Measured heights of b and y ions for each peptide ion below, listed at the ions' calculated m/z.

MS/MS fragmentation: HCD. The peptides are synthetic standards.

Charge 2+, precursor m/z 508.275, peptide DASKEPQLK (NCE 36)
147.11(98) y1
187.07(49) b2
260.20(29) y2
266.12(4) b5^2
371.73(6) y6^2
402.20(7) b4
415.24(10) y7^2
450.76(10) y8^2
485.31(100) y4
531.24(33) b5
614.35(42) y5
742.45(11) y6
756.35(28) b7
829.48(33) y7

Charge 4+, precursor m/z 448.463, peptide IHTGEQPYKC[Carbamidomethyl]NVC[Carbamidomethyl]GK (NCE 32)
147.11(10) y1
204.13(19) y2
232.12(2) y4^2
251.15(64) b2
269.63(13) b5^2
333.66(3) b6^2
352.20(14) b3
364.16(61) y3
375.84(21) y9^3
409.22(14) b4
433.20(18) y7^2
463.23(12) y4
514.74(30) y8^2
538.26(46) b5
563.26(100) y9^2
577.28(10) y5
664.81(2) b11^2
666.32(9) b6
737.31(40) y6
763.37(1) b7
865.40(34) y7
926.44(1) b8
1028.47(14) y8

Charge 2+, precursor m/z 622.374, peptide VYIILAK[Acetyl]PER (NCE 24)
263.14(72) b2
376.22(59) b3
378.22(12) y6^2
401.21(45) y3
489.31(36) b4
491.31(15) y8^2
571.32(37) y4
572.84(3) y9^2
602.39(13) b5
642.36(99) y5
673.43(6) b6
755.44(100) y6
843.53(14) b7
868.53(67) y7
981.61(55) y8

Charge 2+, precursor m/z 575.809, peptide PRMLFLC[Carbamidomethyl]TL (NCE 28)
132.10(24) y1
233.15(47) y2
254.16(7) b2
323.18(5) b5^2
379.72(11) b6^2
393.18(23) y3
459.74(14) b7^2
498.29(16) b4
645.35(45) b5
758.44(100) b6
918.47(45) b7
1019.52(19) b8

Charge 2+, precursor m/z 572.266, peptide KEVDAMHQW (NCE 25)
205.10(9) y1
258.14(4) b2
333.16(22) y2
357.21(9) b3
406.19(13) b7^2
470.21(100) y3
472.24(9) b4
601.26(4) y4
672.29(9) y5
674.32(9) b6
787.32(9) y6
811.38(30) b7
886.39(17) y7
1015.43(17) y8